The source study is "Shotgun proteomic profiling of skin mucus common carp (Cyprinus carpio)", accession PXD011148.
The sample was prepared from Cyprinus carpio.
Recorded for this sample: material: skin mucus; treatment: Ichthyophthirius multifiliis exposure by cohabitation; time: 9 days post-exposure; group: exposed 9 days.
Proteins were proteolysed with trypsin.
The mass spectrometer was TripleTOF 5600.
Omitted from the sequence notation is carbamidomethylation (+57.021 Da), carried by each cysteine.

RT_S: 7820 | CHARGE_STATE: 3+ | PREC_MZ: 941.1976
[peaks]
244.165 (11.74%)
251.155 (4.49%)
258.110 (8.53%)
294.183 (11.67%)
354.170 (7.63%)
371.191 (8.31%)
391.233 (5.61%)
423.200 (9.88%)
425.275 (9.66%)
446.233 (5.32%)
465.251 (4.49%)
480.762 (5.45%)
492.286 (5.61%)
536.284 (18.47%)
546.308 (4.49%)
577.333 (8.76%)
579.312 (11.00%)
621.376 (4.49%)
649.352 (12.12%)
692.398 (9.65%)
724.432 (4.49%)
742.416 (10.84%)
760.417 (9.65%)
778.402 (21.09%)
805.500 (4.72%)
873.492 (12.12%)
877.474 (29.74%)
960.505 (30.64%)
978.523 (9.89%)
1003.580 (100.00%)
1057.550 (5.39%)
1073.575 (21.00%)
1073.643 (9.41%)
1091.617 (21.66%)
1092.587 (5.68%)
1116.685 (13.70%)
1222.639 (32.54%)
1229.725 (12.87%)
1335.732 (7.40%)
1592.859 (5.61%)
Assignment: ADVHLLEVTLMLQELLPTILSTFPK
P(correct): 0.99
Modifications: none
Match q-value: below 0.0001
Observed mass: 2820.571 Da
Ions assigned: 244.17 y2, 258.11 int. QE, 371.19 int. LQE, 391.23 y3, 423.20 b4, 425.28 int. LLPT, 480.76 b9-H2O 2+, 492.29 y4, 536.28 b5, 546.31 b10 2+, 579.31 y5, 692.40 y6, 778.40 b7, 877.47 b8, 960.51 b9-H2O, 978.52 b9, 1003.58 y9, 1091.62 b10, 1222.64 b11, 1335.73 b12, 1592.86 b14